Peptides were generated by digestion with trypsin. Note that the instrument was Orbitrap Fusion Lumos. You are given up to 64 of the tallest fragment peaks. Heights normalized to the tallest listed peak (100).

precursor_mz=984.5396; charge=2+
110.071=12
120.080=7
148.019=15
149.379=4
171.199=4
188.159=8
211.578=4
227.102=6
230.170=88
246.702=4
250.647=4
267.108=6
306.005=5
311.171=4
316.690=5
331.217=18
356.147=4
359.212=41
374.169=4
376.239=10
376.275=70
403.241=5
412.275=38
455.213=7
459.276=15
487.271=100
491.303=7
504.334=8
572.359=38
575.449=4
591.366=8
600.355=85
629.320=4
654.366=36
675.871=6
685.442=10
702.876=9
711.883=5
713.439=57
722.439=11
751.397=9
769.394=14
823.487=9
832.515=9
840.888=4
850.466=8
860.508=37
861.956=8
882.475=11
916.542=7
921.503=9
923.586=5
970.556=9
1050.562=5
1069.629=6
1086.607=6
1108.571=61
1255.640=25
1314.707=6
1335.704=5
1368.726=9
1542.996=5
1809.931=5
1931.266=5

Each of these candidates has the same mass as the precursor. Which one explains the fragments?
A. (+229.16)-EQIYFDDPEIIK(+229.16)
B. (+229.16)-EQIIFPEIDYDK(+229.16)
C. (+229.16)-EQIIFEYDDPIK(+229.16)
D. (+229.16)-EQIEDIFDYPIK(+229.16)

B. b and y ions matched in the spectrum: 5 for A, 15 for B, 9 for C and 5 for D.

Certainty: 99%
Peak labels: immonium F at 120.08, internal-PE at 227.10, intact tag at 230.17, a1 at 331.22, b1 at 359.21, internal-FPE at 374.17, y1 at 376.28, internal-PEID at 455.21, a2 at 459.28, b2 at 487.27, y2 at 491.30, a3 at 572.36, b3 at 600.36, y3 at 654.37, a4 at 685.44, b4 at 713.44, y4 at 769.39, a5 at 832.52, b5 at 860.51, y5 at 882.48, b7 at 1086.61, y7 at 1108.57, y8 at 1255.64, b9 at 1314.71, y9 at 1368.73